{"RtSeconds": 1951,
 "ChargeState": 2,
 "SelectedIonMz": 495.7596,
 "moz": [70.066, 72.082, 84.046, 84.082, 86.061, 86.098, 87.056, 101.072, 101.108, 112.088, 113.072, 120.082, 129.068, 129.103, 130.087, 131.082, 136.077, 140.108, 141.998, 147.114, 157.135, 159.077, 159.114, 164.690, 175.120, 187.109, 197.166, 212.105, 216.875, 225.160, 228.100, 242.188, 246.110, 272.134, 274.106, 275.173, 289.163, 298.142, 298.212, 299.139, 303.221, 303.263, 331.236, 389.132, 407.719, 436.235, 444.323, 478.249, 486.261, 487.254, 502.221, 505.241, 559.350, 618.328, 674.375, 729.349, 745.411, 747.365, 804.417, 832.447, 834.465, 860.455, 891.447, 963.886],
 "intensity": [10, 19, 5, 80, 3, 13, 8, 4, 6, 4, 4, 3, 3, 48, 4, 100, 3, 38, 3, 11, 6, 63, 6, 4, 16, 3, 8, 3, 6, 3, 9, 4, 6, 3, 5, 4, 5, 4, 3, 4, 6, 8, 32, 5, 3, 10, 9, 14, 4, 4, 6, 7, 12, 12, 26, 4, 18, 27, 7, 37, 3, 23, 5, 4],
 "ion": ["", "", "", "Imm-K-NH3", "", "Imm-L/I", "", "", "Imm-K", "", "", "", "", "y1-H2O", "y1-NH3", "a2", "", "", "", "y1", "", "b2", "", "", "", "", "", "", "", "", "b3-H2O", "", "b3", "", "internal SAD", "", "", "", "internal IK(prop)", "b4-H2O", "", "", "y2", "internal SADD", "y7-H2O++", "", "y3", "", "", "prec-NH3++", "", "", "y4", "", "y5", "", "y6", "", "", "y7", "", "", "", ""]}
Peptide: SASADDIK(prop)K 90%
Elemental formula: C41H71N11O17
Intensity explained: 61%
Observed mass: 989.505 Da
Order not shown by the fragments: S1-A2

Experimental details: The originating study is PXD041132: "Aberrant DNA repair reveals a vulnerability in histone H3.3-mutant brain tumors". The sample analysed here came from Homo sapiens. Conditions of this sample: strain: U2OS; material: cells (histone gel bands from total extract). The proteins were cleaved with trypsin. The fragmentation method was HCD, and the measurements were made on Q Exactive HF.